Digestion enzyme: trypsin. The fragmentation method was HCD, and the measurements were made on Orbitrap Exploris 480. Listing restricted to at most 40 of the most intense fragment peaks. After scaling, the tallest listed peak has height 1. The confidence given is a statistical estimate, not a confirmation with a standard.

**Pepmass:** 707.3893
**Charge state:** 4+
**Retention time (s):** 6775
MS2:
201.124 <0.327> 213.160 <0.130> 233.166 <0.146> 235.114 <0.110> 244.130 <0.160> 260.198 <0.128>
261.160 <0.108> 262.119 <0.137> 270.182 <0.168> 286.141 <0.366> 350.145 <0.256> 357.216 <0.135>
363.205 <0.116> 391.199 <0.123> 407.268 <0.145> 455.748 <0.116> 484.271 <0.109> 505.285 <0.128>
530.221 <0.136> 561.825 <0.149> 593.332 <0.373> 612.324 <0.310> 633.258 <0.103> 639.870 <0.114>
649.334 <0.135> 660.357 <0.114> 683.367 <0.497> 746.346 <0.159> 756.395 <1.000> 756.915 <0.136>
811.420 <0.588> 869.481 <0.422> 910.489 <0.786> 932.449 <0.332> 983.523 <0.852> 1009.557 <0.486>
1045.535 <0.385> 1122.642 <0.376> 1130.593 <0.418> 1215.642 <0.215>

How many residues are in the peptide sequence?
Residue count: 28.

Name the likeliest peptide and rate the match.
TVVPHDPEGILGVFSGVLVVQAGAHATR (confidence 0.99)

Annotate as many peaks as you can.
201.124 b2 | 213.160 VL internal | 244.130 SGV internal | 270.182 LGV internal | 350.145 PHD internal | 357.216 SGVL internal | 391.199 GVFS internal | 455.748 y9++ | 505.285 y10++ | 561.825 y11++ | 612.324 y6 | 639.870 y13++ | 649.334 b6 | 683.367 y7 | 756.915 y15++ | 811.420 y8 | 910.489 y9 | 932.449 b9 | 1009.557 y10 | 1045.535 b10 | 1122.642 y11 | 1215.642 b12

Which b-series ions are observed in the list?
b2, b6, b9, b10 and b12.

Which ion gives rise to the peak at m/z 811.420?
m/z: 811.420 | Ion: y8 | Description: the last 8 residues (QAGAHATR), charge 1+

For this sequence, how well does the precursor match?
With a calculated m/z of 707.3870, the error comes to +3.3 ppm.

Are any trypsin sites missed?
There are none.